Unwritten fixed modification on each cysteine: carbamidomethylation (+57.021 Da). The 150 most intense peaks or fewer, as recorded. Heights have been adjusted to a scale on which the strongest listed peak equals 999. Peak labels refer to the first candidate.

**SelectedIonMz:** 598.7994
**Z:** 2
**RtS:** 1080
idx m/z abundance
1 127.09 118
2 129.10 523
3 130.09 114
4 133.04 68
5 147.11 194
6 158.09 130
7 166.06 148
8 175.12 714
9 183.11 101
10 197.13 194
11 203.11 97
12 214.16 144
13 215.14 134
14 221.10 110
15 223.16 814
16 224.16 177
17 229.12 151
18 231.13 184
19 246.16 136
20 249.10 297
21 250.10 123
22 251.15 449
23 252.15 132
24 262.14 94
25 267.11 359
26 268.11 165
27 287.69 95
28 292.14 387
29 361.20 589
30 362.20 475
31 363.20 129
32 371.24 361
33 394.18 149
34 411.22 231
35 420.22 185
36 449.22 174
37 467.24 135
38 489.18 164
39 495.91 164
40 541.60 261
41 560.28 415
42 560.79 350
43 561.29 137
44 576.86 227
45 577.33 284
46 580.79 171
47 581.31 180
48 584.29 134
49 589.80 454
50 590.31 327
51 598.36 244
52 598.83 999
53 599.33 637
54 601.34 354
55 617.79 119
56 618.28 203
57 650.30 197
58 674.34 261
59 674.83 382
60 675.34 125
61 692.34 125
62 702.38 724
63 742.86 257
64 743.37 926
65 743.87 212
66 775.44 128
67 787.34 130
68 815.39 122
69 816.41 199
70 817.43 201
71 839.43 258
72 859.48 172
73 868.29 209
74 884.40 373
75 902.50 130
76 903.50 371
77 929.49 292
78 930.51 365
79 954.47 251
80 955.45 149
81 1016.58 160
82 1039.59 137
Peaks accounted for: 175.12 y1 | 371.24 y3 | 601.34 y5 | 702.38 y6 | 839.43 y7 | 420.22 y7++ | 954.47 y8 | 158.09 y1-NH3 | 584.29 y5-NH3 | 411.22 y7-H2O++ | 215.14 a2 | 589.80 precursor-H2O++
Call: ELDHTTEPVR - confident
Modified residues: none
Chemical formula: C50H81N15O19
Precursor error: +0.8 ppm
Protein: Peroxisomal leader peptide-processing protease (Tysnd1, Q9DBA6)
Organism: Mus musculus
Neutral mass: 1195.584 Da
Residues whose order the peaks leave open: E1-L2, T6-E7, P8-V9

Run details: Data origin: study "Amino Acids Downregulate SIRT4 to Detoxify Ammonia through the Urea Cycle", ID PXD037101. The sample originates from Mus musculus. Experimental condition: material: liver; extract: carbamyl-lysine peptide immunoenrichment. Cleaved with trypsin. Acquired on Orbitrap Fusion Lumos with HCD.